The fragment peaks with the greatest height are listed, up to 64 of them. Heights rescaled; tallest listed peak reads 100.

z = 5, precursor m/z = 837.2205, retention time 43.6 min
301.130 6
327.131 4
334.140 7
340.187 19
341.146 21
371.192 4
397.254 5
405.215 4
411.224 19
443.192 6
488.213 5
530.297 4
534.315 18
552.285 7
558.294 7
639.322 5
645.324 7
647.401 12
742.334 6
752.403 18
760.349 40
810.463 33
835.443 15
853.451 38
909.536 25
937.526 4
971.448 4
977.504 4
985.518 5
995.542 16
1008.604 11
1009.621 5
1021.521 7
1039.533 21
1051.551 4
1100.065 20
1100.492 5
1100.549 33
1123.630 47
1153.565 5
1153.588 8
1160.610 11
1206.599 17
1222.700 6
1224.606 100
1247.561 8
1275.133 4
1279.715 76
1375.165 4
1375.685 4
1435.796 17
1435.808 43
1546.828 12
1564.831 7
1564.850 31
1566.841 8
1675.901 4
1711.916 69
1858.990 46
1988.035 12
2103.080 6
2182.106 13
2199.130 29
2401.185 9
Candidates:
1) KYM[+15.9949]LSLTWNAPIEAFSDPNEFFEGVGVDVVYLHLHK 99%
Modified residues: oxidation on M3
Elemental formula: C196H285N45O55S
Monoisotopic mass: 4181.0608 Da
Matched intensity: 85%
Bond coverage: 24 of 35
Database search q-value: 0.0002
From protein: NADPH quinone reductase MdaB (B0X69_07720, A0A4Y4WSK1)
Protein positions: 118-153
Protein's organism: Helicobacter pylori
Assigned peaks:
397.25 → y(3)
534.32 → y(4)
647.40 → y(5)
810.46 → y(6)
909.54 → y(7)
1008.60 → y(8)
1123.63 → y(9)
1222.70 → y(10)
1279.72 → y(11)
1435.81 → y(13)
1564.85 → y(14)
1711.92 → y(15)
1858.99 → y(16)
1988.04 → y(17)
1051.55 → y(18)^2
2199.13 → y(19)
1100.07 → y(19)^2
2401.19 → y(21)
552.29 → b(4)
639.32 → b(5)
752.40 → b(6)
853.45 → b(7)
1039.53 → b(8)
1153.57 → b(9)
1224.61 → b(10)
1546.83 → y(14)-18
985.52 → y(17)-18^2
2182.11 → y(19)-17
835.44 → b(7)-18
1021.52 → b(8)-18
1160.61 → b(10)-64
1206.60 → b(10)-18
301.13 → int WN
327.13 → int DPN
334.14 → int FEG
340.19 → int PIE
341.15 → int PNE
371.19 → int VGVD
411.22 → int APIE
488.21 → int PNEF
558.29 → int PIEAF
645.32 → int PIEAFS
1009.62 → y(8) isotope
1100.55 → y(19)^2 isotope

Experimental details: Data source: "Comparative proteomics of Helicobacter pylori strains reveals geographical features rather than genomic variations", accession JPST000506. Sample conditions: organism: Helicobacter pylori. Proteolysis: trypsin.